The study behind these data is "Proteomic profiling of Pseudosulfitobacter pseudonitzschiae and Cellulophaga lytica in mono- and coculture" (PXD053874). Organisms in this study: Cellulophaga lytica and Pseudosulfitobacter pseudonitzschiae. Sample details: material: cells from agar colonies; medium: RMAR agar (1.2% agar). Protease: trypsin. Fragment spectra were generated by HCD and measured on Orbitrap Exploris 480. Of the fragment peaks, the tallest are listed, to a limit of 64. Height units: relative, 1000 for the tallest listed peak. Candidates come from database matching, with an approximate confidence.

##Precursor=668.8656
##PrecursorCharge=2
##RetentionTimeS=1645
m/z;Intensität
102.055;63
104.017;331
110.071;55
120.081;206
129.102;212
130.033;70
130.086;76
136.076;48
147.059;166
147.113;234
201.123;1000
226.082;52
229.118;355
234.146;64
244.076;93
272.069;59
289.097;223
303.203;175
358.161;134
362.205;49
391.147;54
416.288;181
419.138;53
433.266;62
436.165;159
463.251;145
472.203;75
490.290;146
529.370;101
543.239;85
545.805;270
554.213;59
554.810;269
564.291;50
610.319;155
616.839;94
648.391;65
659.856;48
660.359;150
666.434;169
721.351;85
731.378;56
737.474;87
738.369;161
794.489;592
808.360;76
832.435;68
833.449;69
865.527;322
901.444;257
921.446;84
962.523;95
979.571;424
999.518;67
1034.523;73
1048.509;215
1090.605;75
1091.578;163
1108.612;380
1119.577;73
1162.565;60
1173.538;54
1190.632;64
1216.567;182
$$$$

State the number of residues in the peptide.
The peptide is 13 residues long.

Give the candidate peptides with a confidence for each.
DIENAGAHILGVK
Estimated confidence: 99%
Next best: none

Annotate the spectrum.
m/z 147.113: y1
m/z 303.203: y3
m/z 416.288: y4
m/z 529.370: y5
m/z 666.434: y6
m/z 737.474: y7
m/z 794.489: y8
m/z 865.527: y9
m/z 433.266: y9++
m/z 979.571: y10
m/z 490.290: y10++
m/z 1108.612: y11
m/z 554.810: y11++
m/z 229.118: b2
m/z 358.161: b3
m/z 472.203: b4
m/z 543.239: b5
m/z 808.360: b8
m/z 921.446: b9
m/z 1034.523: b10
m/z 129.102: y1-H2O
m/z 130.086: y1-NH3
m/z 1090.605: y11-H2O
m/z 1091.578: y11-NH3
m/z 545.805: y11-H2O++
m/z 201.123: a2
m/z 659.856: precursor-H2O++
m/z 660.359: precursor-NH3++
m/z 102.055: imm(E)
m/z 110.071: imm(H)

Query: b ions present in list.
b2, b3, b4, b5, b8, b9 and b10.

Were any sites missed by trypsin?
Zero.

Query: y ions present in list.
y1, y3, y4, y5, y6, y7, y8, y9, y10 and y11.